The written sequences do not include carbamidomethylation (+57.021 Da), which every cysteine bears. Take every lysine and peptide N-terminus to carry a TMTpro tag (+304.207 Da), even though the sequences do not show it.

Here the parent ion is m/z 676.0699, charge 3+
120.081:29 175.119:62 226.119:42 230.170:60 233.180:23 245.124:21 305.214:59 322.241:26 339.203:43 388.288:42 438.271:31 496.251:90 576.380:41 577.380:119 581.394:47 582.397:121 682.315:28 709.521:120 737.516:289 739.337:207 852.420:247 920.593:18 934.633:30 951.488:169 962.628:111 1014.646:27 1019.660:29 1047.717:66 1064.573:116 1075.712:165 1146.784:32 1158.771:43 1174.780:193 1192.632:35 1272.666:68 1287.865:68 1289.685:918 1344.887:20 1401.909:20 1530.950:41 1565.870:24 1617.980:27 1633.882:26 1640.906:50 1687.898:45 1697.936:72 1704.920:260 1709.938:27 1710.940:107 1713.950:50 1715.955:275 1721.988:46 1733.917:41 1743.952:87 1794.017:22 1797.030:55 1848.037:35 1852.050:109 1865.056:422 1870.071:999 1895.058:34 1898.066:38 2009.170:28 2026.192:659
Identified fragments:
ion	m/z
y1	175.119
y4	496.251
y6	682.315
y7	739.337
y8	852.420
y9	951.488
y10	1064.573
y11	1192.632
y12	1289.685
b1	737.516
b3	962.628
b4	1075.712
b5	1174.780
b6	1287.865
b7	1344.887
b8	1401.909
b9	1530.950
b10	1617.980
y2-NH3	245.124
y12-NH3	1272.666
a1	709.521
a3	934.633
a4	1047.717
a5	1146.784
precursor	2026.192
int. PQ	226.119
int. PQL	339.203
int. PQLV	438.271
immonium F	120.081
tag ion	305.214
Best hit: KPQLVIGGESFSR (prob. 99%)
Theoretical neutral mass: 2025.1868 Da | Mass error: +0.5 ppm | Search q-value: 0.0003 | Source protein: Phospholipase ABHD3 (Abhd3, D4A3D4) | Position in protein: 187-199 | Species: Rattus norvegicus | Residues the ladder does not order: F11-S12

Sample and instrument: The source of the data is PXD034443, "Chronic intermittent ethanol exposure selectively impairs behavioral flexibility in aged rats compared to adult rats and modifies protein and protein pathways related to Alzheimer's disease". Sample origin: Rattus norvegicus. Conditions of this sample: material: hippocampus; time: young adult (8 weeks old at start); tmt mix: ethanol gavage and water gavage rats; fraction: 15. Protein cleavage by trypsin. Data were collected on Q Exactive HF.